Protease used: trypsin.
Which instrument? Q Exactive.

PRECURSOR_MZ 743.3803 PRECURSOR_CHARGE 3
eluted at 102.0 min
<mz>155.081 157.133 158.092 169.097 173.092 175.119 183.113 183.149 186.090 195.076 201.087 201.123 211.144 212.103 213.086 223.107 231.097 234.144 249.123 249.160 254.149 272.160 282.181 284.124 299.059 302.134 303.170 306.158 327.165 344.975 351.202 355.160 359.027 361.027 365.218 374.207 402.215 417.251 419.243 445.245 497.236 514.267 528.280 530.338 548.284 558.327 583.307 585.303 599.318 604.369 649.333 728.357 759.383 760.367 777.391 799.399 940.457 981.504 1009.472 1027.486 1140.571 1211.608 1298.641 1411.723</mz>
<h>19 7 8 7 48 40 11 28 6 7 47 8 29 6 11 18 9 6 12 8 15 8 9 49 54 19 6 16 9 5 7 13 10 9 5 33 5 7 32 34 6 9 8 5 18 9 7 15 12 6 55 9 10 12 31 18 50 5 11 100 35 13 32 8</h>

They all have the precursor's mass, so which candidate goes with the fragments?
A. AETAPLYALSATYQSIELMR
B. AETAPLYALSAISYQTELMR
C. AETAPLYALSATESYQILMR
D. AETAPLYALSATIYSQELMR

B, i.e. AETAPLYALSAISYQTELMR. Matched ions (b and y): 11 for A, 15 for B, 10 for C and 11 for D.

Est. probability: 99%
Labelled peaks: 1027.486 = y8; 649.333 = y5; 940.457 = y7; 284.124 = b3-H2O; 173.092 = a2; 201.087 = b2; 175.119 = y1; 1140.571 = y9; 445.245 = APLY internal; 374.207 = PLY internal; 1298.641 = y11; 419.243 = y3; 777.391 = y6; 211.144 = PL internal; 183.149 = PL-CO internal; 302.134 = b3; 799.399 = b8-H2O; 548.284 = y4; 306.158 = y2; 254.149 = ALS-H2O internal; 355.160 = b4-H2O; 1211.608 = y10; 760.367 = y6-NH3; 1009.472 = y8-H2O; 213.086 = ET-H2O internal; 183.113 = LS-H2O internal; 759.383 = y6-H2O; 728.357 = b7-H2O; 231.097 = ET internal; 558.327 = PLYAL internal; 282.181 = APL internal; 1411.723 = y12; 201.123 = LS internal; 272.160 = ALS internal; 158.092 = y1-NH3; 169.097 = AP internal; 583.307 = b6; 402.215 = y3-NH3